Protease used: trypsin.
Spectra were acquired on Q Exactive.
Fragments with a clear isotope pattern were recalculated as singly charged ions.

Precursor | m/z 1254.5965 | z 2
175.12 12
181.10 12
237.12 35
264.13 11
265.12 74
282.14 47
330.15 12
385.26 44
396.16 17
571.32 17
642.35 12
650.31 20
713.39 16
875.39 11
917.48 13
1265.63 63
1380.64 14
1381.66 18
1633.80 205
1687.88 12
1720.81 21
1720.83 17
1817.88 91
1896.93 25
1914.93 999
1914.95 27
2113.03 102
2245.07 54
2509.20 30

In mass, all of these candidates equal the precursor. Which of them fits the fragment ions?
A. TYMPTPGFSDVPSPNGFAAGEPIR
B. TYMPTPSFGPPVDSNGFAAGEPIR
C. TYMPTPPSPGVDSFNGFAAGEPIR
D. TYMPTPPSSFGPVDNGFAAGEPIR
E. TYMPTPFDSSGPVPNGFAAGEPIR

Candidate C. Series b and y, matched ions: 11 for A, 11 for B, 16 for C, 14 for D and 11 for E.

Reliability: 99%
Fragment ions: 1914.93 y19 | 1633.80 y16 | 2113.03 y21 | 1817.88 y18 | 265.12 b2 | 1265.63 y12 | 282.14 int PPS | 385.26 y3 | 237.12 a2 | 1896.93 y19-H2O | 396.16 b3 | 1720.83 y17 | 571.32 y5 | 713.39 y7 | 1380.64 y13 | 917.48 y9 | 330.15 int MPT | 175.12 y1 | 642.35 y6 | 875.39 b8 | 264.13 int PPS-H2O